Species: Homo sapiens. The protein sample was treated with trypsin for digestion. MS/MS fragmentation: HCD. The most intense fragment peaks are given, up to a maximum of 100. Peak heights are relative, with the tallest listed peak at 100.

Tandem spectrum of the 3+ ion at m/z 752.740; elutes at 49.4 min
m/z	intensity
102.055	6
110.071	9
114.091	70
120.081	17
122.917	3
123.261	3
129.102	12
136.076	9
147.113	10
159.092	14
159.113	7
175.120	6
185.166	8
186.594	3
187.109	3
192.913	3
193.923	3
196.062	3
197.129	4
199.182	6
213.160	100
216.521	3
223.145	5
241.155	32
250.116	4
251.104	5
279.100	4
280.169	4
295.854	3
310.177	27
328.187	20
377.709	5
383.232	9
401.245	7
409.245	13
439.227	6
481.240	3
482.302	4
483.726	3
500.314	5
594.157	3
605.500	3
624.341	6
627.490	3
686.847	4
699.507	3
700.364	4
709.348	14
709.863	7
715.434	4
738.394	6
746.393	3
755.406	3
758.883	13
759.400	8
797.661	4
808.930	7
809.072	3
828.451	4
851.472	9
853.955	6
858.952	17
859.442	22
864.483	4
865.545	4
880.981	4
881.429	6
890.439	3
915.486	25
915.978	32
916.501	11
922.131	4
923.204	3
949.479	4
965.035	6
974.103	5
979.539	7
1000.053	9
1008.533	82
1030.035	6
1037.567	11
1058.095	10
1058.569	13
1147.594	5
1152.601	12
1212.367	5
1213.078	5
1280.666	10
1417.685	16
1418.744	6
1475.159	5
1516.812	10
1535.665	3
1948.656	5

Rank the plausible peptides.
[Acetyl]-VVSVLTVVHQDWLNGKEYK
Confidence: confident

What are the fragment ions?
147.113 is y1; 310.177 is y2; 624.341 is y5; 851.472 is y7; 1417.685 is y11; 709.348 is y11++; 758.883 is y12++; 915.486 is y15++; 1008.533 is y17++; 241.155 is b2; 328.187 is b3; 129.102 is y1-H2O; 223.145 is b2-H2O; 409.245 is b4-H2O; 114.091 is a1; 213.160 is a2; 159.113 is int(VS-CO); 187.109 is int(VS); 102.055 is imm E; 110.071 is imm H; 136.076 is imm Y; 159.092 is imm W

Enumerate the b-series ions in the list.
b2 and b3.

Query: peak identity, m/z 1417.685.
m/z 1417.685 is labelled y11, which refers to the last 11 residues (HQDWLNGKEYK), charge 1+.

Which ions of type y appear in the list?
y1, y2, y5, y7, y11, y12, y15 and y17.